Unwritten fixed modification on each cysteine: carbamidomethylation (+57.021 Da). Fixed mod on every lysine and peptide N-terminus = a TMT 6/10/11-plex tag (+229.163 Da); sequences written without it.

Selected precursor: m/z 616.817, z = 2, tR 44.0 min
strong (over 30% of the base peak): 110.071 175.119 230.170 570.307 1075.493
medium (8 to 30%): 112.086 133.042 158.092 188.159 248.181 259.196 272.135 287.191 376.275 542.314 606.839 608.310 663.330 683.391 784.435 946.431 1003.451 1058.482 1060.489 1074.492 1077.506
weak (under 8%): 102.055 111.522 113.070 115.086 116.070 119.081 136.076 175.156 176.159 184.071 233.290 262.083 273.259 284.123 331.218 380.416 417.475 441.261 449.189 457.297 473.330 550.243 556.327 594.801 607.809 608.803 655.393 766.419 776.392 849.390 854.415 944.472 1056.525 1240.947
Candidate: GPGEITCNR
Reliability: 0.99
Modifications: only the fixed ones; Molecular formula: C47[13C]4H86N15[15N]O17S; Calculated monoisotopic mass: 1231.6182 Da; Bonds covered: 8 of 8; Protein: Coagulation factor XIII B chain (F13B, Q2TBQ1); Position in protein: 372-380; Protein's organism: Bos taurus; Order taken from the database: none
Fragment annotation: 102.055 [immonium E] | 112.086 [immonium R-NH3] | 133.042 [immonium C(cam)] | 158.092 [y1-NH3+] | 175.119 [y1+] | 230.170 [whole tag] | 259.196 [a1+] | 272.135 [y2-NH3+] | 284.123 [int(PGE)] | 287.191 [b1+] | 441.261 [b3+] | 449.189 [y3+] | 542.314 [a4+] | 550.243 [y4+] | 570.307 [b4+] | 607.809 [p-H2O++] | 608.310 [p-NH3++] | 655.393 [a5+] | 663.330 [y5+] | 683.391 [b5+] | 766.419 [b6-H2O+] | 784.435 [b6+] | 849.390 [y7+] | 944.472 [b7+] | 946.431 [y8+]

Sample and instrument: Organism: Bos taurus. The sample: material: serum; time: 12-24 h after calving; mixed groups: retained placenta and physiologic puerperium samples plus pooled internal standard. Protease used: trypsin. Acquisition instrument: Q Exactive.